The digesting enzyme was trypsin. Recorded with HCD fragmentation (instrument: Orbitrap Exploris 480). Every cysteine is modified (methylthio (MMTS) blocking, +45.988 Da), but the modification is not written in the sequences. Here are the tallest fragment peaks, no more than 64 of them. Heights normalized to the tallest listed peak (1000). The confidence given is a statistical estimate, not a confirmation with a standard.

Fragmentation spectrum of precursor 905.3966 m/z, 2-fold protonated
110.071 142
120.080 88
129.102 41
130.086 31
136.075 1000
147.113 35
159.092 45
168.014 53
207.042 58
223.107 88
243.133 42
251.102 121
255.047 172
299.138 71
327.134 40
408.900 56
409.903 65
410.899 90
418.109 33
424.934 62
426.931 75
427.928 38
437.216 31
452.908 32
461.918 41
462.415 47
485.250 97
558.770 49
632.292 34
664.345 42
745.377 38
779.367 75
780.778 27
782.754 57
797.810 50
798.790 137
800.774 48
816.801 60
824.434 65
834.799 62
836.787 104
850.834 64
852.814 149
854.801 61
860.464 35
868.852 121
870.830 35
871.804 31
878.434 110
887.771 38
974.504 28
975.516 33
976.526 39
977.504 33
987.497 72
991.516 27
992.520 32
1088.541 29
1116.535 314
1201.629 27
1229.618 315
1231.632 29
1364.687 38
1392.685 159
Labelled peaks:
  110.071 H immonium
  120.080 F immonium
  136.075 Y immonium
  168.014 y(1)
  223.107 int YS-CO
  243.133 int LE
  251.102 int YS
  255.047 y(2)
  299.138 int YY-CO
  327.134 int YY
  418.109 y(3)
  485.250 b(4)
  558.770 b(9) 2+
  632.292 int PLEYE
  745.377 int PLEYEL
  824.434 b(7)
  987.497 b(8)
  1088.541 a(9)
  1116.535 b(9)
  1201.629 a(10)
  1229.618 b(10)
  1364.687 a(11)
  1392.685 b(11)
Putative peptide: TFVHPLEYELYYSC, confident
Precursor mass error: -0.2 ppm
Explained intensity: 58%
Bonds covered: 8 of 13
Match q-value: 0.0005
Residues the ladder does not order: T1-H4, P5-E7